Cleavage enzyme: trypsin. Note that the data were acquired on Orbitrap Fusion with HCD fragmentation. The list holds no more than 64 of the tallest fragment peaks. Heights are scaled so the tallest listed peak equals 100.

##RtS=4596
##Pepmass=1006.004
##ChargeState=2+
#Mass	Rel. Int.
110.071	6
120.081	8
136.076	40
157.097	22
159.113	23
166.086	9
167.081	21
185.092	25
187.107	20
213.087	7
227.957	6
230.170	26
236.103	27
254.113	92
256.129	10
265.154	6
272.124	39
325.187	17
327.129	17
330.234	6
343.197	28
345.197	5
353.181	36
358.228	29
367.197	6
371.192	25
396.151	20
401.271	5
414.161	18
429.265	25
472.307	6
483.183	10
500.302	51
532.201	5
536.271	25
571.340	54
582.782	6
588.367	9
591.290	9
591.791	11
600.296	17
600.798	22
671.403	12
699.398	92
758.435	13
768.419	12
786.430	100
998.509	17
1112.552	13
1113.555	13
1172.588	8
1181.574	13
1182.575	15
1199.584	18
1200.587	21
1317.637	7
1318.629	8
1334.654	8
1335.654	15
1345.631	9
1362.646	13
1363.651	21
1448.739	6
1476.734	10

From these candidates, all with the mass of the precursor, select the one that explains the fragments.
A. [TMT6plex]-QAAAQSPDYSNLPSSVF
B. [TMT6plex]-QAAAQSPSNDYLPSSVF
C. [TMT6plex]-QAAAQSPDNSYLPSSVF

[TMT6plex]-QAAAQSPDNSYLPSSVF, candidate C. b and y ions matched in the spectrum: 11 for A, 11 for B and 13 for C.

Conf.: confident, 99%
Identified fragments:
m/z 120.081: Imm-F
m/z 136.076: Imm-Y
m/z 157.097: int(SP-CO)
m/z 159.113: int(SV-CO)
m/z 166.086: y1
m/z 167.081: int(SP-H2O)
m/z 185.092: int(SP)
m/z 187.107: int(SV)
m/z 213.087: int(PD)
m/z 230.170: whole tag
m/z 254.113: int(PSS-H2O)
m/z 265.154: y2
m/z 272.124: int(PSS)
m/z 327.129: int(PDN)
m/z 330.234: a1
m/z 358.228: b1
m/z 371.192: int(PSSV)
m/z 401.271: a2
m/z 414.161: int(SPDN)
m/z 429.265: b2
m/z 472.307: a3
m/z 500.302: b3
m/z 536.271: y5
m/z 571.340: b4
m/z 671.403: a5
m/z 699.398: b5
m/z 758.435: a6
m/z 768.419: b6-H2O
m/z 786.430: b6
m/z 998.509: b8
m/z 1112.552: b9
m/z 1113.555: b9 iso1
m/z 1181.574: b10-H2O
m/z 1182.575: b10-H2O iso1
m/z 1199.584: b10
m/z 1200.587: b10 iso1
m/z 1334.654: a11
m/z 1345.631: b11-NH3
m/z 1362.646: b11
m/z 1363.651: b11 iso1